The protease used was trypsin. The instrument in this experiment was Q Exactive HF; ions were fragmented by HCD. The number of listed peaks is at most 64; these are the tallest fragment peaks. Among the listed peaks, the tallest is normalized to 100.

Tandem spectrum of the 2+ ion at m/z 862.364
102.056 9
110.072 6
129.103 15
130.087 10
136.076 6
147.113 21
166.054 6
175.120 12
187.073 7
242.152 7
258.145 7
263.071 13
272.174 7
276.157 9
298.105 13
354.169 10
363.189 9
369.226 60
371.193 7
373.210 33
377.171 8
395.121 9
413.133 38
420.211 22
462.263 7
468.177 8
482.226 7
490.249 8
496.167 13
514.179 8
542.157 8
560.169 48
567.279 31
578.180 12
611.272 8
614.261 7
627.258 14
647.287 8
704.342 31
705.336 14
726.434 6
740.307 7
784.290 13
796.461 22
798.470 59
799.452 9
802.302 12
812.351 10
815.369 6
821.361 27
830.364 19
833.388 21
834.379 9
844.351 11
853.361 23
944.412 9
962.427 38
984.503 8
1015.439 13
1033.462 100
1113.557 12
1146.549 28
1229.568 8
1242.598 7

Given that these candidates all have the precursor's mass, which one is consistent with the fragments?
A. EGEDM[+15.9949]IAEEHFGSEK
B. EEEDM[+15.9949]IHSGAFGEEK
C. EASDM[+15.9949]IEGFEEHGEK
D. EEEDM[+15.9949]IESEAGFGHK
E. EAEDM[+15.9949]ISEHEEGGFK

EGEDM[+15.9949]IAEEHFGSEK, choice A. Matched b and y ions per candidate: 12 for A, 3 for B, 2 for C, 2 for D and 1 for E.

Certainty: confident, 99%
Marked peaks: 1033.462 [y9]; 560.169 [b5-H2O]; 413.133 [b4-H2O]; 962.427 [y8]; 567.279 [y5]; 704.342 [y6]; 1146.549 [y10]; 853.361 [parent-H2O²⁺]; 420.211 [y4]; 833.388 [y7]; 147.113 [y1]; 830.364 [parent-CH4SO²⁺]; 129.103 [y1-H2O]; 263.071 [int(DM[+15.9949])]; 298.105 [b3-H2O]; 578.180 [b5]; 130.087 [y1-NH3]; 276.157 [y2]; 944.412 [y8-H2O]; 102.056 [a1]; 363.189 [y3]; 514.179 [b5-CH4SO]; 258.145 [y2-H2O]; 187.073 [b2]; 110.072 [imm H]; 815.369 [y7-H2O]